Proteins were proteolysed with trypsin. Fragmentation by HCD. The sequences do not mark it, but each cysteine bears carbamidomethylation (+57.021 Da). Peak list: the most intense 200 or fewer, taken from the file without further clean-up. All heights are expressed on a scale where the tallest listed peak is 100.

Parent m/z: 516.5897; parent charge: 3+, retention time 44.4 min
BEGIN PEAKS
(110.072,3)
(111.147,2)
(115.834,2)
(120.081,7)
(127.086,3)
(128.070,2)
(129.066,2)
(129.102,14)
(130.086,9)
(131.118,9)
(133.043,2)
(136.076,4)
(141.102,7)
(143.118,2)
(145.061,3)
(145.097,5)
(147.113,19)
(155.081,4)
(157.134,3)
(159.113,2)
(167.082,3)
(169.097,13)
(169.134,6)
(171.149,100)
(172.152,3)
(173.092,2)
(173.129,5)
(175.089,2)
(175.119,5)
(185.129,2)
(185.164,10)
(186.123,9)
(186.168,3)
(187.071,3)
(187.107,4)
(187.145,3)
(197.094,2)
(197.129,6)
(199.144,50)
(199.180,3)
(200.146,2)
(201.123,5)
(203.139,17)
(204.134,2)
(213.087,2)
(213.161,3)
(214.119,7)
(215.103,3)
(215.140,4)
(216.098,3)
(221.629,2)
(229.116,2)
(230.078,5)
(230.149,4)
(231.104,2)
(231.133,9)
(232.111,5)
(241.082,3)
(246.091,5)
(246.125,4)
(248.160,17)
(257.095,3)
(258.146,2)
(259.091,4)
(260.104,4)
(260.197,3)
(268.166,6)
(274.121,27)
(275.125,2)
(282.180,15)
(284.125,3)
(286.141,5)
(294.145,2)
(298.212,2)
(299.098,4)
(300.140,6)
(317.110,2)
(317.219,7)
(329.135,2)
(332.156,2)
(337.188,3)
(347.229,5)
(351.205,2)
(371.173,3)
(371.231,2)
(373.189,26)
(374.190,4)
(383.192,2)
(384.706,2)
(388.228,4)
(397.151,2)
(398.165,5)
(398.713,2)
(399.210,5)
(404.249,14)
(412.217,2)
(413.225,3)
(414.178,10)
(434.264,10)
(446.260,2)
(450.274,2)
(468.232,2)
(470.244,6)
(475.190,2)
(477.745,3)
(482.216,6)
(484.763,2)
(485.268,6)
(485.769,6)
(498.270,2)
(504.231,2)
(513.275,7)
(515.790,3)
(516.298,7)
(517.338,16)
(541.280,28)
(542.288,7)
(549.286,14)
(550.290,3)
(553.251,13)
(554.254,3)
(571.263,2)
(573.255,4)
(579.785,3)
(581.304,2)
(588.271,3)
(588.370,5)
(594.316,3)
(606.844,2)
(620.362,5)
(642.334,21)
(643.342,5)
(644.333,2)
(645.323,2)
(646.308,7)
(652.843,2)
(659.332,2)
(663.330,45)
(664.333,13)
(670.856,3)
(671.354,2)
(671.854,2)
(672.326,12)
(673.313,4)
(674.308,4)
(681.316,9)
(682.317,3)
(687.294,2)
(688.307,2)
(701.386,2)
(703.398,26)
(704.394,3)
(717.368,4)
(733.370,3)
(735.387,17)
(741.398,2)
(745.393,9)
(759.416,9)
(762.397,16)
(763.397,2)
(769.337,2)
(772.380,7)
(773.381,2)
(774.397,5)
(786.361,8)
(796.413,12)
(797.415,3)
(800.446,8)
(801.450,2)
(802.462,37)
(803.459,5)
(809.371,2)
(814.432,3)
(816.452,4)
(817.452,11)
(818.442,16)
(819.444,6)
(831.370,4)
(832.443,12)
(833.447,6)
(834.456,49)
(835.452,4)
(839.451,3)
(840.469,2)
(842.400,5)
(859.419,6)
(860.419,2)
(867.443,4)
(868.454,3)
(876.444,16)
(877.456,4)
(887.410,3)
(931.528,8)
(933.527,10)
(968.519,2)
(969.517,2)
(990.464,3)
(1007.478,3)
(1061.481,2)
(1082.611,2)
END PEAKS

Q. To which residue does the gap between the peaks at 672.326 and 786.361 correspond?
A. The peaks are 114.035 apart, matching asparagine (N) with residue mass 114.043.

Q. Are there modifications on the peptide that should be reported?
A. No, none.

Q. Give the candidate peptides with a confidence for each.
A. {"LCVPAMNVNDSVTK": "99%"}

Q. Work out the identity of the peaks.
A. 147.113 = y(1), 248.160 = y(2), 347.229 = y(3), 434.264 = y(4), 549.286 = y(5), 663.330 = y(6), 762.397 = y(7), 876.444 = y(8), 1007.478 = y(9), 274.121 = b(2), 373.189 = b(3), 470.244 = b(4), 541.280 = b(5), 672.326 = b(6), 786.361 = b(7), 129.102 = y(1)-H2O, 130.086 = y(1)-NH3, 230.149 = y(2)-H2O, 231.133 = y(2)-NH3, 645.323 = y(6)-H2O, 646.308 = y(6)-NH3, 859.419 = y(8)-NH3, 769.337 = b(7)-NH3, 246.125 = a(2), 268.166 = internal-VPA, 299.098 = internal-NDS-H2O, 300.140 = internal-PAM, 317.110 = internal-NDS, 414.178 = internal-PAMN, 133.043 = immonium C(cam), 275.125 = b(2) 13C, 374.190 = b(3) 13C, 542.288 = b(5) 13C, 550.290 = y(5) 13C, 664.333 = y(6) 13C, 763.397 = y(7) 13C, 860.419 = y(8)-NH3 13C, 877.456 = y(8) 13C

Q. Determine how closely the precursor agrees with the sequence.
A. The calculated m/z is 516.5901, so the error is -0.7 ppm.